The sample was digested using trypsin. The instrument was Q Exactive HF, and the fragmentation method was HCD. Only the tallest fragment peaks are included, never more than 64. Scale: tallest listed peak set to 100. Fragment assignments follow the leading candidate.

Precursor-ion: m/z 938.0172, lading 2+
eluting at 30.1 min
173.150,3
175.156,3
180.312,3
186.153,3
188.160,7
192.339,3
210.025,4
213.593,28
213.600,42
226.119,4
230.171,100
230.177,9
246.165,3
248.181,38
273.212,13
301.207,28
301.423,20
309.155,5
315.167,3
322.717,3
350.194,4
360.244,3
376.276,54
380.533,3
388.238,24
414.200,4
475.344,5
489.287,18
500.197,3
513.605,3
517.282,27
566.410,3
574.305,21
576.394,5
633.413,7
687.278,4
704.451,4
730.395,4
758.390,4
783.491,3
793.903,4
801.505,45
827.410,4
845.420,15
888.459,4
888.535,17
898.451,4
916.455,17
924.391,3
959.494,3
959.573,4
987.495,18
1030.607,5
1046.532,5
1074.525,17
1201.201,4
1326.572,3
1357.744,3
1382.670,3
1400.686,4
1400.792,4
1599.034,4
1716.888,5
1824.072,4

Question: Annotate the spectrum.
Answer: 376.276 = y1, 475.344 = y2, 576.394 = y3, 633.413 = y4, 704.451 = y5, 801.505 = y6, 888.535 = y7, 959.573 = y8, 1030.607 = y9, 301.207 = b1, 388.238 = b2, 517.282 = b3, 574.305 = b4, 758.390 = b6, 845.420 = b7, 916.455 = b8, 987.495 = b9, 1074.525 = b10, 1400.686 = b14, 783.491 = y6-H2O, 827.410 = b7-H2O, 898.451 = b8-H2O, 1382.670 = b14-H2O, 273.212 = a1, 360.244 = a2, 489.287 = a3, 730.395 = a6, 888.459 = a8, 959.494 = a9, 1046.532 = a10, 226.119 = internal PAG, 414.200 = internal PSSAA, 230.171 = cleaved tag

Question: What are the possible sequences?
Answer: (tmt)-ASEGPSSAASPAGTVK(tmt) - 99%

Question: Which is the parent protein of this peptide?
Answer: Nucleolar pre-ribosomal-associated protein 1 (Urb1, Q571H0), residues 8 to 23.

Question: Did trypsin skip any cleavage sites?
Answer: Zero missed sites.

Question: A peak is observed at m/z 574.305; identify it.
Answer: Peak at m/z 574.305, assigned b4: the first 4 residues (ASEG), charge 1+.